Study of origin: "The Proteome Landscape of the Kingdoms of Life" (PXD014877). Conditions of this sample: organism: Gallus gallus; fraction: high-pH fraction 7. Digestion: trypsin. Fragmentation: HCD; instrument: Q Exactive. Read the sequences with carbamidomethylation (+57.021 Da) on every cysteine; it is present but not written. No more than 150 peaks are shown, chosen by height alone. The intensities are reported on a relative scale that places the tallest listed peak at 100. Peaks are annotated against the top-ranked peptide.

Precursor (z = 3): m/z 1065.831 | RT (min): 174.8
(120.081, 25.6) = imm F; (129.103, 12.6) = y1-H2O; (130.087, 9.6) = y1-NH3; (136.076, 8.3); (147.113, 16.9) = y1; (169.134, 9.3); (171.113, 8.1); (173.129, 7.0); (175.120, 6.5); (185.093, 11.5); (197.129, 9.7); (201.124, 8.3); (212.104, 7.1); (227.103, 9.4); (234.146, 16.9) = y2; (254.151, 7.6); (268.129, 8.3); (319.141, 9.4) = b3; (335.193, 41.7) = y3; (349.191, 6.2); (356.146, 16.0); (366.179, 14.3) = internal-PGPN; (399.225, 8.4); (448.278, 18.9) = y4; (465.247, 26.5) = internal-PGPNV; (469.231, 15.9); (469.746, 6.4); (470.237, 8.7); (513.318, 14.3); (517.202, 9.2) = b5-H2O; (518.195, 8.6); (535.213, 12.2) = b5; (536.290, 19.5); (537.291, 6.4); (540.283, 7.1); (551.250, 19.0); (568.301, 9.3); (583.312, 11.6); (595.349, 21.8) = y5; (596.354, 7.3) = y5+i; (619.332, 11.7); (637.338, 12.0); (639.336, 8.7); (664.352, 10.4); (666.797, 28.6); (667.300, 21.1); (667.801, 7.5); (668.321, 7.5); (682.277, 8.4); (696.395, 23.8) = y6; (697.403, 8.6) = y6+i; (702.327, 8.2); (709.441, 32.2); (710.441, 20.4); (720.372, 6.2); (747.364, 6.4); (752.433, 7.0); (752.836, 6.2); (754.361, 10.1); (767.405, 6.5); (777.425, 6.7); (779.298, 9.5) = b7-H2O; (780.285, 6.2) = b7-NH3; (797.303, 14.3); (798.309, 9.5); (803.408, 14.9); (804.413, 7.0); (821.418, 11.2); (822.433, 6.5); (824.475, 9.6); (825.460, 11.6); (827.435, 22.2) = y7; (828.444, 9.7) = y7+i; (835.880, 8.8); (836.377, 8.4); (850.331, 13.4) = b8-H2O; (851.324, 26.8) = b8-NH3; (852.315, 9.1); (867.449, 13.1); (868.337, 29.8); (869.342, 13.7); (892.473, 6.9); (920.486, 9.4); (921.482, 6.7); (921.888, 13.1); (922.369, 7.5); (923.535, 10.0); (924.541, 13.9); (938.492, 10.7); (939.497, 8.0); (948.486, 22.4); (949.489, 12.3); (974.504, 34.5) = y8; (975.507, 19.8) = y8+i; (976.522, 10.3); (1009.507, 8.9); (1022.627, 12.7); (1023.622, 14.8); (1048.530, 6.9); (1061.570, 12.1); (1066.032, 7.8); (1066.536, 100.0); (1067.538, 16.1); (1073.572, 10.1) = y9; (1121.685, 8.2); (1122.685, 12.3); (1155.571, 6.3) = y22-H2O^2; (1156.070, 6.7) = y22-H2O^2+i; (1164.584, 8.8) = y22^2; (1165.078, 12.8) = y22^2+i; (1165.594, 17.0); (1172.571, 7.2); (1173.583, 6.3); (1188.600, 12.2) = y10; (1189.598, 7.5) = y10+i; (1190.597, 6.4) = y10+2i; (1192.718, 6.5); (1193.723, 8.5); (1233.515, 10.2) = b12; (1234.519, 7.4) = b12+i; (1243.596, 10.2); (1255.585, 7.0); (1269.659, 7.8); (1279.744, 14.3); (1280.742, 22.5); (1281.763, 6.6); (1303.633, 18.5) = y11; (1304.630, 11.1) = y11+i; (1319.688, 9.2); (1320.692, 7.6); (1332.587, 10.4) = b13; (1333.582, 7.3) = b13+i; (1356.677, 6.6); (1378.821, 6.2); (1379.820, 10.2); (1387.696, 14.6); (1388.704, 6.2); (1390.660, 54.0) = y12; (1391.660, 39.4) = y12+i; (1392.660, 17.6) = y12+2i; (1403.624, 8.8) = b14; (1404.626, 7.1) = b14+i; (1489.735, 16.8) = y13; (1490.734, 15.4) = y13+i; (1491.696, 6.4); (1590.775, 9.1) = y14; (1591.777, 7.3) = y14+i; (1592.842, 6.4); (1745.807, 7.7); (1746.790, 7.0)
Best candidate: FGNSEFDAPGPNVATTTVSDDVFMTFITSK (prob. 99%)
PTMs: none
Elemental formula: C142H211N33O49S
Monoisotopic mass: 3194.4754 Da
Bond coverage: 20 of 29
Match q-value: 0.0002
Protein match: Eukaryotic translation initiation factor 3 subunit G (EIF3G, A0A8V0XH34)
Residues: 215-244
Species: Gallus gallus
Stretches of unproven order: F1-N3, S4-E5, F6-A8, P9-N12